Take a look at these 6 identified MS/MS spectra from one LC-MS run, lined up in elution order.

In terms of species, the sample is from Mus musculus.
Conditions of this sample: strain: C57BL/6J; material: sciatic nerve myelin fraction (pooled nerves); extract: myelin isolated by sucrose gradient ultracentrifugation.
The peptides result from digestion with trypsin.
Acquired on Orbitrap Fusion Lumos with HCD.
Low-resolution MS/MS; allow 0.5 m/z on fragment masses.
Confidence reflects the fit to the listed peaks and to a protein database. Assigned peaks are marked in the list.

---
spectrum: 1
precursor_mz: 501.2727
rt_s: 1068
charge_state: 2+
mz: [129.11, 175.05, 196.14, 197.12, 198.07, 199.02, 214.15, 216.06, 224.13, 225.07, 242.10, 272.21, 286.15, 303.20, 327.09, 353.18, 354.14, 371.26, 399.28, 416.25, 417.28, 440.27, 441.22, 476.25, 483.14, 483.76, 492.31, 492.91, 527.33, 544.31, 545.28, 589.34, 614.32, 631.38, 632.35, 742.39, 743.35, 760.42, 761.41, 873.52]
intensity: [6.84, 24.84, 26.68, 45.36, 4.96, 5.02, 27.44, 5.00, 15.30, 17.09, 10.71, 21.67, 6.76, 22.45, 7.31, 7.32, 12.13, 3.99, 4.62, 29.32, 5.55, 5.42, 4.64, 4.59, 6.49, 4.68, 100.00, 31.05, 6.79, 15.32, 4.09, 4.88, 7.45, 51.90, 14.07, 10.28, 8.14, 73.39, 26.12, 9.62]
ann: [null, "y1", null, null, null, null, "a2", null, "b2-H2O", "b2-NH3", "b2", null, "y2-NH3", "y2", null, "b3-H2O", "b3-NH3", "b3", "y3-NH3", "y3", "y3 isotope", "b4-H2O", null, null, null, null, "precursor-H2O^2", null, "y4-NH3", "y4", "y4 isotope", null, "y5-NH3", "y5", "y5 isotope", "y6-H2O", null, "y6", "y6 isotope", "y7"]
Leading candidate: QLESQLQR
Confidence: 99%
Competing matches: none close

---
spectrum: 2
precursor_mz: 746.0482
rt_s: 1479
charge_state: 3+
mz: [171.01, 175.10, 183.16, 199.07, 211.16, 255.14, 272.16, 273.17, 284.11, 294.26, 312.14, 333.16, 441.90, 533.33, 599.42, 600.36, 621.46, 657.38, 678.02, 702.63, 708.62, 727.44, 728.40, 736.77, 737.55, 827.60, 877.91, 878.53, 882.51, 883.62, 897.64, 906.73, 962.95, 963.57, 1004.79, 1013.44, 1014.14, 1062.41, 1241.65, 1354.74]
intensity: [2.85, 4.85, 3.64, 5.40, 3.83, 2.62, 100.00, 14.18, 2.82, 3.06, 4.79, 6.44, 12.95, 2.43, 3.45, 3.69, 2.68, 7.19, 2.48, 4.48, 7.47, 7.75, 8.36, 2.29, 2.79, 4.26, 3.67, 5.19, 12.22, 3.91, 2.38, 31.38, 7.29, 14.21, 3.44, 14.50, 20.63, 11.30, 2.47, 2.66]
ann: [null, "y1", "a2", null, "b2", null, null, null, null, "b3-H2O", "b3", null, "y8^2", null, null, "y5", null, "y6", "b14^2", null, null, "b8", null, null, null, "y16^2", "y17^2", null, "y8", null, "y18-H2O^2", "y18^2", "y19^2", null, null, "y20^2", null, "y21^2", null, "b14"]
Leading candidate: LPTLGTGSRGEGVEPQGPEAQR
Confidence: 99%
Competing matches: none close

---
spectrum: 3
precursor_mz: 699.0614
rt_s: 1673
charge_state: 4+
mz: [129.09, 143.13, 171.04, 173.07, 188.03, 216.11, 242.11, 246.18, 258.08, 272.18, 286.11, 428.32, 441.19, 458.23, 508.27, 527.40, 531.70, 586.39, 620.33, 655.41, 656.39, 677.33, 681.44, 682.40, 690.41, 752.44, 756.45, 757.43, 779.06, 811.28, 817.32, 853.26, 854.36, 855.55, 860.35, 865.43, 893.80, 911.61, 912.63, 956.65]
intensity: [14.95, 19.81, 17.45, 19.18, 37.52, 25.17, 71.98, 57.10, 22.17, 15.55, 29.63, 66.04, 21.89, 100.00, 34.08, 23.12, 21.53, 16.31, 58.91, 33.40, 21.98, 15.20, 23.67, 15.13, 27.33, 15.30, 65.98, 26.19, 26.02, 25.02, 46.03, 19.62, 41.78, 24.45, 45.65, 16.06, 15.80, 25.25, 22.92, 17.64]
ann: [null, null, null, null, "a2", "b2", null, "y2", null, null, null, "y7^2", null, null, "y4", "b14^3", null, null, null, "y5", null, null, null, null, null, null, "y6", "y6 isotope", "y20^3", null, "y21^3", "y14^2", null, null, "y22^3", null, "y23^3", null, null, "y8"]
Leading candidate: NTEDGEGQEEHKPQEETVTFFDAR
Confidence: 99%
Competing matches: none close

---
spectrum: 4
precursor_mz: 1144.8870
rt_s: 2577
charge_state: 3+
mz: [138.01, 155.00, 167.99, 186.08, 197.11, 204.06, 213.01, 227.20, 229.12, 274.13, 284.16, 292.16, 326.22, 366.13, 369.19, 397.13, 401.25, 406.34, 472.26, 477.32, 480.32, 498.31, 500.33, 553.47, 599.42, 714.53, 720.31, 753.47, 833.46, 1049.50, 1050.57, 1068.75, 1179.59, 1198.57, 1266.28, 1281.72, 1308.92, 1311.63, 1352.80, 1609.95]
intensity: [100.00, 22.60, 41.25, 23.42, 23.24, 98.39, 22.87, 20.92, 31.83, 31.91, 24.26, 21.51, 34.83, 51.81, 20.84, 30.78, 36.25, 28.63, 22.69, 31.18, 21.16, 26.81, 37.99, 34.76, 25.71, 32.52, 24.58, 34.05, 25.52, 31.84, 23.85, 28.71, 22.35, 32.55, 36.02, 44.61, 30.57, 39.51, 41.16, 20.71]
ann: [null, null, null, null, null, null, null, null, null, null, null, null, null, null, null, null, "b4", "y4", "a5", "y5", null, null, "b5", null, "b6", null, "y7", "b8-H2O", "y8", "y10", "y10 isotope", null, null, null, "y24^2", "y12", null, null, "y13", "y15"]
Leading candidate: VTEAVVATMPEGLTPDLVQEACESELNEATGTK
Confidence: 90%
Competing matches: none close

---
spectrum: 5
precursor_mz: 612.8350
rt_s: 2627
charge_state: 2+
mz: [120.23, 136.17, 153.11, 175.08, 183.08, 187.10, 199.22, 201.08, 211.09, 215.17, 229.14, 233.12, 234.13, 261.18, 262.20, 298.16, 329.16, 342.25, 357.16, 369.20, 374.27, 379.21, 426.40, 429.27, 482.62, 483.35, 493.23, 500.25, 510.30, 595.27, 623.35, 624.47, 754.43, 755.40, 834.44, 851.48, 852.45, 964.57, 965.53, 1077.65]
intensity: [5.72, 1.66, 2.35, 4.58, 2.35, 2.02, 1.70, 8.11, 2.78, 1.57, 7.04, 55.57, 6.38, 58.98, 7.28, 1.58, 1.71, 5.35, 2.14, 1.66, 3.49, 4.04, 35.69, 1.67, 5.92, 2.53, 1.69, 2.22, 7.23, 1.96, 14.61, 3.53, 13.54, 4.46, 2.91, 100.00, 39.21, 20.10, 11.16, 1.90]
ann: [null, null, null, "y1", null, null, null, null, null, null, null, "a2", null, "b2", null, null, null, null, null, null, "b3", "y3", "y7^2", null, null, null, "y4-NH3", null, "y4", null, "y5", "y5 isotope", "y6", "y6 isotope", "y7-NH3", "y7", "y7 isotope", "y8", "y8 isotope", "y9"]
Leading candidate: FLLPMLMGFR
Confidence: 99%
Competing matches: none close

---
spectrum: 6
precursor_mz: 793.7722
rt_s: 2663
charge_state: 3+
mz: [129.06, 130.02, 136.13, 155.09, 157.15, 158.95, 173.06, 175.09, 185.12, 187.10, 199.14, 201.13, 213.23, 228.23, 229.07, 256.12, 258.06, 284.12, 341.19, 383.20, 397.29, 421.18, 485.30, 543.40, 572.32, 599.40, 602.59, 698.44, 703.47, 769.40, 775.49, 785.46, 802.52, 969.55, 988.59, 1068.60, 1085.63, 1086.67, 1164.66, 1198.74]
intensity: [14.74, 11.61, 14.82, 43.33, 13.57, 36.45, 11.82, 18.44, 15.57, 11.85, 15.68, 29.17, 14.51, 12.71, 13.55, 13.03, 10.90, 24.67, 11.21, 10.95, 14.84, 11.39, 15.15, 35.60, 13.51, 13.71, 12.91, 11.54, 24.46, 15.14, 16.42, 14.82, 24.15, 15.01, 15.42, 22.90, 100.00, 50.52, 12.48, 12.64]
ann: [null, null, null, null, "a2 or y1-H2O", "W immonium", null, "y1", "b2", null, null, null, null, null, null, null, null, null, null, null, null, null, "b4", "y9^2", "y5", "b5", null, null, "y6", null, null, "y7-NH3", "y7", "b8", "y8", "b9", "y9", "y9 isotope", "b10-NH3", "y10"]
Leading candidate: AIWNNIQEVLLPWVMNLIGR
Confidence: 99%
Competing matches: none close